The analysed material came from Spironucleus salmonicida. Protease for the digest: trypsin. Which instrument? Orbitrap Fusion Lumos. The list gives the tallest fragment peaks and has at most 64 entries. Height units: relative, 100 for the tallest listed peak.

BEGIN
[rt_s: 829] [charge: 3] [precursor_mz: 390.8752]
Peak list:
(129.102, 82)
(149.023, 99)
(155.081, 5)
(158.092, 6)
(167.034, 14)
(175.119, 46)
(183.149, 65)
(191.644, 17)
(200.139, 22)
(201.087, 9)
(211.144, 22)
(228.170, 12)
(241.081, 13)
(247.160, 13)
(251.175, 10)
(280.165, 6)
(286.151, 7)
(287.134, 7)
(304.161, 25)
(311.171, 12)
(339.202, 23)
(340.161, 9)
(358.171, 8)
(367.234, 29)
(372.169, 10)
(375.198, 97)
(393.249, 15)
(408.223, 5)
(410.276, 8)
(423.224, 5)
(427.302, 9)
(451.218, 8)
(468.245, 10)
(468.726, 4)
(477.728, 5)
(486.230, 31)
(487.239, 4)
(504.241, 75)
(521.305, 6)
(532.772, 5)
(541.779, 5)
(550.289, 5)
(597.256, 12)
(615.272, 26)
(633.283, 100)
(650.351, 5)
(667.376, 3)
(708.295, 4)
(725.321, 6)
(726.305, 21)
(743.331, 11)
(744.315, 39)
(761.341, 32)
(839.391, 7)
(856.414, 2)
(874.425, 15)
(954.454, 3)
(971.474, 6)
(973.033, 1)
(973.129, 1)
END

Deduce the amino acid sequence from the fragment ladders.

The precursor appears at m/z 390.8752 with charge 3+; its neutral mass is 1169.604 Da.

We read the y series from the C-terminus, starting from water plus a proton (19.018):
y1 175.119: +156.101 = R
y2 304.161: +129.042 = E
y3 375.198: +71.037 = A
y4 504.241: +129.043 = E
y5 633.283: +129.042 = E
y6 761.341: +128.058 = Q
y7 874.425: +113.084 = L/I
y8 971.474: +97.049 = P
Whole peptide (MH+) minus the last y ion: 199.14 = possibly A + K (order not shown)

b ladder, starting at 1.007 for a proton, read from the N-terminus:
b2 200.139: +199.132 = possibly A + K (order not shown)
b4 410.276: +210.137 = possibly L/I + P (order not shown)
b6 667.376: +257.100 = possibly A + W, or E + Q (order not shown)

Together the steps give {199.132}PLQEEAER, with each open stretch written as its mass. L stands for leucine or isoleucine, which have the same mass.

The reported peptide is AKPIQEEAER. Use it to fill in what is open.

AK accounts for the 199.132 gap (calc. 199.132).
Its calculated mass is 1169.604 Da, and the precursor gives 1169.604.

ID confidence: very high
Fragment assignments:
ion	m/z
y1-NH3	158.092
y1	175.119
int(PI-CO)	183.149
b2	200.139
int(EA)	201.087
int(PI)	211.144
b3-NH3	280.165
y2-H2O	286.151
y2-NH3	287.134
y2	304.161
int(PIQ)	339.202
y3-NH3	358.171
y6-H2O++	372.169
y3	375.198
b4-NH3	393.249
b4	410.276
int(PIQE)	468.245
y8-NH3++	477.728
y4-H2O	486.230
y4	504.241
b5-NH3	521.305
y9-NH3++	541.779
y9++	550.289
y5-H2O	615.272
y5	633.283
b6-NH3	650.351
b6	667.376
y6-H2O	743.331
y6-NH3	744.315
y6	761.341
y7-H2O	856.414
y7	874.425
y8-NH3	954.454
y8	971.474